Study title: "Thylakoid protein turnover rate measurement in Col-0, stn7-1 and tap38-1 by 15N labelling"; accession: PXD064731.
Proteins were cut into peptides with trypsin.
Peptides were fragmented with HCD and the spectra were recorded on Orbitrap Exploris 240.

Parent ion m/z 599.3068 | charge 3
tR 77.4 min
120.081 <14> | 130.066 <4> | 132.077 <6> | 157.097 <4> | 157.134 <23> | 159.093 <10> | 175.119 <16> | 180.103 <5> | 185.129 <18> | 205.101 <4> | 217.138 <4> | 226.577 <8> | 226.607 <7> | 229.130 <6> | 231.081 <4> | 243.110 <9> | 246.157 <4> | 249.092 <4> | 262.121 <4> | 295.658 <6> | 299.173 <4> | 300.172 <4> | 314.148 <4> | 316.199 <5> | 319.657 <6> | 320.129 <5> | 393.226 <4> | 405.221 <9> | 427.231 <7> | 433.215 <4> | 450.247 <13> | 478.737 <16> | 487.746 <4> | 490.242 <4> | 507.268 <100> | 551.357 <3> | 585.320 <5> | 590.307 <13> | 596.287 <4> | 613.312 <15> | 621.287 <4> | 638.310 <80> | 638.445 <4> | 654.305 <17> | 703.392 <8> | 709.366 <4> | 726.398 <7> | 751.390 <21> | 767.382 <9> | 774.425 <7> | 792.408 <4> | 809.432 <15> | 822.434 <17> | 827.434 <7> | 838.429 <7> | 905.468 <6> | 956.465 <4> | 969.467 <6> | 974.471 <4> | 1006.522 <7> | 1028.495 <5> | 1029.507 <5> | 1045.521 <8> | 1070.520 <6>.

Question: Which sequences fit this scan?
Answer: LANQWLTM(ox)ALMGGFAR
How sure: 0.99

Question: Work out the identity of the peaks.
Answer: 175.12 y1, 246.16 y2, 393.23 y3, 450.25 y4, 507.27 y5, 638.31 y6, 319.66 y6(2+), 751.39 y7, 822.43 y8, 969.47 y9, 1070.52 y10, 185.13 b2, 299.17 b3, 427.23 b4, 613.31 b5, 726.40 b6, 827.43 b7, 974.47 b8, 1045.52 b9, 229.13 y2-NH3, 433.22 y4-NH3, 490.24 y5-NH3, 621.29 y6-NH3, 905.47 y9-CH4SO, 1006.52 y10-CH4SO, 596.29 b5-NH3, 709.37 b6-NH3, 809.43 b7-H2O, 956.47 b8-H2O, 1028.50 b9-NH3, 157.13 a2, 585.32 a5, 231.08 internal-TM(ox)-H2O, 243.11 internal-NQ, 249.09 internal-TM(ox), 262.12 internal-GGF, 300.17 internal-WL, 314.15 internal-ANQ, 320.13 internal-TM(ox)A, 120.08 immonium F, 159.09 immonium W, 1029.51 b9-NH3 13C

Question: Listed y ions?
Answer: y1, y2, y3, y4, y5, y6, y7, y8, y9 and y10.

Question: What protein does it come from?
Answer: ATP synthase epsilon chain, chloroplastic (atpE, P09468), residues 53 to 68.